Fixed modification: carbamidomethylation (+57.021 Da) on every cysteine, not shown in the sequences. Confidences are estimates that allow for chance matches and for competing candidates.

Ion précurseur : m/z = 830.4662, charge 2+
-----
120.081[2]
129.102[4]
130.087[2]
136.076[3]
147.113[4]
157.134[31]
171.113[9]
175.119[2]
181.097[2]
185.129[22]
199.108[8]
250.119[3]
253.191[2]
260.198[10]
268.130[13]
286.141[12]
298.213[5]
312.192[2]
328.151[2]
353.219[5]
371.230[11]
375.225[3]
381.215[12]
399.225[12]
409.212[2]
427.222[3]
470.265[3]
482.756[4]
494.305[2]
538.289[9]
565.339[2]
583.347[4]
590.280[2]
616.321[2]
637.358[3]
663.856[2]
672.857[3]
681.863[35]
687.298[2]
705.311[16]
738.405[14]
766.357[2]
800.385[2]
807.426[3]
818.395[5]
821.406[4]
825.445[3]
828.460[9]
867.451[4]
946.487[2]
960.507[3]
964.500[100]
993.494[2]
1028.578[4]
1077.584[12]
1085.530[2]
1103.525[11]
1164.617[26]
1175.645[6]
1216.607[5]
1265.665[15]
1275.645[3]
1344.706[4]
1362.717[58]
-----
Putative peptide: AIIPTSLPETVYDIK [confident, 99%]
Mods: none
Monoisotopic mass: 1658.9131 Da
Precursor error: +2.9 ppm
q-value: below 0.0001
Organism: Pisum sativum
Observed mass: 1658.918 Da
Peak labels:
129.102 y1-H2O
130.087 y1-NH3
136.076 imm. Y
147.113 y1
157.134 a2
171.113 internal PT-CO
181.097 internal PT-H2O
185.129 b2
199.108 internal PT
260.198 y2
268.130 internal PTS-H2O
286.141 internal PTS
298.213 b3
312.192 internal IPT
328.151 internal PET
375.225 y3
399.225 internal IPTS
427.222 internal SLPE
482.756 y8(2+)
538.289 y4
565.339 b6-H2O
583.347 b6
590.280 internal PETVY
637.358 y5
672.857 y12-H2O(2+)
681.863 y12(2+)
705.311 internal PETVYD
738.405 y6
867.451 y7
946.487 y8-H2O
964.500 y8
1077.584 y9
1164.617 y10
1265.665 y11
1344.706 y12-H2O
1362.717 y12

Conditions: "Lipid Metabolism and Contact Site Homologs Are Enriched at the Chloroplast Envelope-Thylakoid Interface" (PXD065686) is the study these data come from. Organism of origin: Lathyrus oleraceus. Sample details: material: chloroplast membrane fraction; extract: sucrose gradient membrane fraction, in-gel tryptic digest. Protease for the digest: trypsin. Recorded on Orbitrap Eclipse.